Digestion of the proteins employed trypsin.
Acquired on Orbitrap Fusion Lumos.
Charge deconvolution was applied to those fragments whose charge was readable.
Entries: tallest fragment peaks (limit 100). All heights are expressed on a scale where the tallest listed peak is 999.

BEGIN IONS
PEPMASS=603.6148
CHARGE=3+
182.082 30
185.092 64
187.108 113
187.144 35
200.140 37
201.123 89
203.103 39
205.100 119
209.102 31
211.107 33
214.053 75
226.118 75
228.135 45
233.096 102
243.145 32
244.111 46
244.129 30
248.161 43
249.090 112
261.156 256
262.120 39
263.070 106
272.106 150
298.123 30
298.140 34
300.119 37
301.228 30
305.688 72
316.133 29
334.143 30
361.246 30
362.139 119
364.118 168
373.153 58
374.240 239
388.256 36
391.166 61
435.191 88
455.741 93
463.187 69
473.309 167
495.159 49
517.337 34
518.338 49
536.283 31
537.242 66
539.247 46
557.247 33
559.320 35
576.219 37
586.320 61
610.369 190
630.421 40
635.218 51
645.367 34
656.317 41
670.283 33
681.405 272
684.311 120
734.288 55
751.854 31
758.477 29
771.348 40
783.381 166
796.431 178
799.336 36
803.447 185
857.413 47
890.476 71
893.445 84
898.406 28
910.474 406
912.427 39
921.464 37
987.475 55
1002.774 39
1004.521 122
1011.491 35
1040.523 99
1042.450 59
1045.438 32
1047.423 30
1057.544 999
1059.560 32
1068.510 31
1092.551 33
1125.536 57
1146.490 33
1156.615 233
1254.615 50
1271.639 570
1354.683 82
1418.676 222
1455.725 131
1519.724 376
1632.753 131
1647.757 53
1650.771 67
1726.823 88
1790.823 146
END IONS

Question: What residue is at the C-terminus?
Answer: K = lysine.

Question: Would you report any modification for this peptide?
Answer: Yes, the following: oxidation on M5.

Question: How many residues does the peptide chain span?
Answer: 16 residues in total.

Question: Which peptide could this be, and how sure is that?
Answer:
* GTMTM[Oxidation]DVFNDAHVLNK, 99%

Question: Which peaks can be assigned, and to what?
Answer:
ion	m/z
int(LN-CO)	200.14
int(TM-CO)	205.10
int(AH)	209.10
int(LN)	228.14
int(TM)	233.10
y_2-H2O	243.15
y_2-NH3	244.13
int(TM[Oxidation])	249.09
y_2	261.16
a_3	262.12
int(M[Oxidation]D)	263.07
b_3-H2O	272.11
y_5++	305.69
int(TMT-H2O)	316.13
int(TMT)	334.14
int(M[Oxidation]DV)	362.14
int(TM[Oxidation]D)	364.12
b_4-H2O	373.15
y_3	374.24
b_4	391.17
y_8++	455.74
int(TM[Oxidation]DV)	463.19
y_4	473.31
int(MTM[Oxidation]D)	495.16
y_5	610.37
b_6-H2O	635.22
y_6	681.41
b_7-H2O	734.29
y_13-NH3++	751.85
y_7	796.43
y_8-NH3	893.45
y_8	910.47
y_9-NH3	1040.52
y_9	1057.54
y_10	1156.62
y_11-NH3	1254.62
y_11	1271.64
y_12-CH4SO	1354.68
y_12	1418.68
y_13-CH4SO	1455.73
y_13	1519.72
y_14-H2O	1632.75
y_14	1650.77

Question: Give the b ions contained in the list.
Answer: b4.

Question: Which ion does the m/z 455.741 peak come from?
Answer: The m/z 455.741 peak is y_8++, meaning the last 8 residues (NDAHVLNK), charge 2+.

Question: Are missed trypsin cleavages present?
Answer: No missed sites.